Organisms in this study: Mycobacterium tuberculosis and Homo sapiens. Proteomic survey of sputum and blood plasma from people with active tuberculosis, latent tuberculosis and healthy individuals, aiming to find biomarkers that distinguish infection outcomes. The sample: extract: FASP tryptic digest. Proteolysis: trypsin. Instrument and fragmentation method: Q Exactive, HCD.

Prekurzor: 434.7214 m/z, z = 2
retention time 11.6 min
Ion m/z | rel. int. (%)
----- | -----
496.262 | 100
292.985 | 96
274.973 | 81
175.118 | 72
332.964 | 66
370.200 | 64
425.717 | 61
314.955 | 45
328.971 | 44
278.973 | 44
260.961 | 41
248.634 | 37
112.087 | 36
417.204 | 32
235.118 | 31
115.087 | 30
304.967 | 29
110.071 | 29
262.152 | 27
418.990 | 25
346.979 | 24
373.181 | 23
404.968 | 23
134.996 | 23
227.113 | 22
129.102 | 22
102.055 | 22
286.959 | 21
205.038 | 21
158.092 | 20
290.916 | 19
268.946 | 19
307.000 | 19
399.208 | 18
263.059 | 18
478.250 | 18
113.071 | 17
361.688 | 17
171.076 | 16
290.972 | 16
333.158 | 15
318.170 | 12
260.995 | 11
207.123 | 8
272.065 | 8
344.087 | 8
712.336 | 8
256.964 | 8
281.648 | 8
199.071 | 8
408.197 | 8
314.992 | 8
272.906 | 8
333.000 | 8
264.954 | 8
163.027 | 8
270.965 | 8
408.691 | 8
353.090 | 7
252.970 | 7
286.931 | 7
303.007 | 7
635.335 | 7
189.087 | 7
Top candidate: ESRPHSR (confidence 0.98)
PTMs: none
Molecular formula: C34H57N15O12
Share of listed intensity explained: 36%
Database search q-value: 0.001
Protein match: Cathepsin G (CTSG, P08311)
Position in protein: 26-32
Protein's organism: Homo sapiens
Precursor neutral mass: 867.428 Da
Stretches of unproven order: S2-R3
Ion assignments:
m/z 175.118: y1
m/z 262.152: y2
m/z 399.208: y3
m/z 496.262: y4
m/z 248.634: y4++
m/z 370.200: y6++
m/z 373.181: b3
m/z 158.092: y1-NH3
m/z 478.250: y4-H2O
m/z 635.335: y5-NH3
m/z 318.170: y5-NH3++
m/z 361.688: y6-NH3++
m/z 199.071: b2-H2O
m/z 102.055: a1
m/z 189.087: a2
m/z 425.717: prec-H2O++
m/z 110.071: imm H
m/z 112.087: imm R-NH3